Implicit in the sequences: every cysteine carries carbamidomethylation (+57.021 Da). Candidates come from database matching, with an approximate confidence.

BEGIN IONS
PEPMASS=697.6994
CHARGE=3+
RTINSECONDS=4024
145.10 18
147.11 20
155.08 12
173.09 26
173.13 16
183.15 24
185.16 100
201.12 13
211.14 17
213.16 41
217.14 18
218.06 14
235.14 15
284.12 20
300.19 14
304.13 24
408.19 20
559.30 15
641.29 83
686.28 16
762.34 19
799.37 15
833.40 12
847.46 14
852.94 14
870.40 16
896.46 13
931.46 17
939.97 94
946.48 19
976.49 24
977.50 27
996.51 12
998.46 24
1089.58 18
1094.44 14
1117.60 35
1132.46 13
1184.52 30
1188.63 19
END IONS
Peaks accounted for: 147.11 = y1, 173.13 = internal-IS-CO, 185.16 = a2, 201.12 = internal-IS, 213.16 = b2, 300.19 = b3, 559.30 = y10²⁺, 852.94 = y15²⁺, 896.46 = y16²⁺, 931.46 = y17-NH3²⁺, 939.97 = y17²⁺, 996.51 = y18²⁺, 1117.60 = y10, 1188.63 = y11
Plausible peptides:
#1 VISSMEQKAPEEMAALTKK (confidence 0.90)
Mods: none | Elemental formula: C89H155N23O30S2 | Calculated monoisotopic mass: 2090.0752 Da | Precursor error: +0.6 ppm | Share of listed intensity explained: 43% | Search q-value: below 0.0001 | Source protein: 14-3-3 domain-containing protein (NEMVEDRAFT_v1g165473, A7S252) | Protein positions: 69-87 | Measured neutral mass: 2090.076 Da | Residues whose order the peaks leave open: M5-K8, P10-K18

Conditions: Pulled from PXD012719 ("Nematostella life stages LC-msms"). Sample: Nematostella vectensis. The proteins underwent trypsin digestion. Spectra were recorded on Q Exactive using HCD fragmentation.